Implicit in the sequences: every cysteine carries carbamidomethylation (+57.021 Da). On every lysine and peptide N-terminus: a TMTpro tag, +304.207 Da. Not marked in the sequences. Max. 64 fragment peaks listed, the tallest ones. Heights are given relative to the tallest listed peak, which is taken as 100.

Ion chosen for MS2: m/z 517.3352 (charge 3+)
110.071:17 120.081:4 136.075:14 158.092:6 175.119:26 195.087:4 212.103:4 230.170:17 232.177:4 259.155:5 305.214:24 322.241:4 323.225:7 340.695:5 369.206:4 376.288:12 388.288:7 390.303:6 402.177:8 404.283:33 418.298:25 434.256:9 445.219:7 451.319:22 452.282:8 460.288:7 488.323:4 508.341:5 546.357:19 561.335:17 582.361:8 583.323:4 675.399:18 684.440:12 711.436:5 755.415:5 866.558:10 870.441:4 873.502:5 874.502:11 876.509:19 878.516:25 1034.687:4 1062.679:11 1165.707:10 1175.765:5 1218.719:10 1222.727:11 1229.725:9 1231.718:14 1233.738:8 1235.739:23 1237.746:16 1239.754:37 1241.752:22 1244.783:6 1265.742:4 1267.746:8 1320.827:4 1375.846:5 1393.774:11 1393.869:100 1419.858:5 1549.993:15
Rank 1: EKPVLSIR, probability 90%
Monoisotopic mass: 1548.9849 Da
Backbone bonds with an ion: 5 of 7
Species: Mus musculus
Observed mass: 1548.984 Da
Order not shown by the fragments: P3-V4, S6-I7
Fragment assignments: y1-NH3 at 158.09; y1 at 175.12; intact tag at 305.21; b1 at 434.26; y4 at 488.32; y6 at 684.44; b2 at 866.56; a4 at 1034.69; b4 at 1062.68; b5 at 1175.77; b6-H2O at 1244.78; prec at 1549.99

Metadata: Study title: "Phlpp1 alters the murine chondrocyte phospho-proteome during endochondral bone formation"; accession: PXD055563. The sample was sourced from Mus musculus. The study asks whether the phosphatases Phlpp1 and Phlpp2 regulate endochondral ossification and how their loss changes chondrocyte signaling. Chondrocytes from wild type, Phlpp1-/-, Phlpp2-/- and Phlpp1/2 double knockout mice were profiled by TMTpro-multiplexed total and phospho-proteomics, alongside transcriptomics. Sample conditions: material: chondrocytes; extract: total protein (unenriched); fraction: 01. Proteins were subjected to digestion with trypsin. The mass spectrometer used for acquisition was Orbitrap Fusion Lumos.